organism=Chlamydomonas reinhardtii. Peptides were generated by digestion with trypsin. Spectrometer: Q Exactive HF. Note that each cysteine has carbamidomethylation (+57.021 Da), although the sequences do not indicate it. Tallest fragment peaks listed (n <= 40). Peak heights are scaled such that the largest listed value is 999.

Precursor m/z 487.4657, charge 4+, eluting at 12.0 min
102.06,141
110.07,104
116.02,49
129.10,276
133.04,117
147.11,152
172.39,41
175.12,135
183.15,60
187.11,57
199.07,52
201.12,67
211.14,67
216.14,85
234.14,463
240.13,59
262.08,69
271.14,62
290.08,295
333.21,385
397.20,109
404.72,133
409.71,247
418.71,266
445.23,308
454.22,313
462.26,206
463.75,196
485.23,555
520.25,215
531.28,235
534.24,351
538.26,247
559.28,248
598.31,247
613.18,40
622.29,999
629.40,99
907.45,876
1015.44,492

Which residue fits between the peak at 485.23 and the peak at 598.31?
The gap is 113.08, which matches leucine or isoleucine (L/I), residue mass 113.08.

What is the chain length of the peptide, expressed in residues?
Residue count: 16.

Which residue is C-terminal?
Lysine [K].

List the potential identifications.
SM[Oxidation]LHIHTACEECEVSK, probability 99%

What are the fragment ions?
y5 at 622.29 | b8 at 907.45 | b4 at 485.23 | y2 at 234.14 | y3 at 333.21 | b9++ at 534.24 | b8++ at 454.22 | y4-NH3 at 445.23 | CE internal at 290.08 | y1-H2O at 129.10 | b7++ at 418.71 | b5 at 598.31 | b7-H2O++ at 409.71 | y4 at 462.26 | y1 at 147.11 | imm(E) at 102.06 | imm(C(cam)) at 133.04 | imm(H) at 110.07 | y2-H2O at 216.14 | CE-CO internal at 262.08 | VS internal at 187.11

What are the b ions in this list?
b4, b5, b7, b8 and b9.

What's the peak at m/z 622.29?
The annotation at m/z 622.29 is y5, which stands for the last 5 residues (CEVSK), charge 1+.

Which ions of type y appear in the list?
y1, y2, y3, y4 and y5.

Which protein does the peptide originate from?
Tr-type G domain-containing protein (CHLRE_06g284750v5, A0A2K3DPW5), residues 490 to 505.